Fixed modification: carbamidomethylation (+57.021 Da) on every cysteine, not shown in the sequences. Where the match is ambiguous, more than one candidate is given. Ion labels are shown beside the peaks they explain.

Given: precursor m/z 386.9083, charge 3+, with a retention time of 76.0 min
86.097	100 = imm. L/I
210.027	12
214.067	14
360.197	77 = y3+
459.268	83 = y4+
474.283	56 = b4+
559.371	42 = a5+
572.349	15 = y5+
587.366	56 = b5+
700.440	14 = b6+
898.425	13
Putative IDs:
- RGLFLLVGQR, 90%
Modifications: none
Formula: C53H91N17O12
Calculated mass: 1157.7033 Da
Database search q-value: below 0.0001
Measured neutral mass: 1157.703 Da
Order not fixed by the main ion series: R1-F4, G8-R10

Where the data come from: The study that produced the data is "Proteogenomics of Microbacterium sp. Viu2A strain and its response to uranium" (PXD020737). Taxonomy: Microbacterium sp. Experimental condition: strain: Viu2A. Protein cleavage by trypsin. The instrument was Q Exactive HF.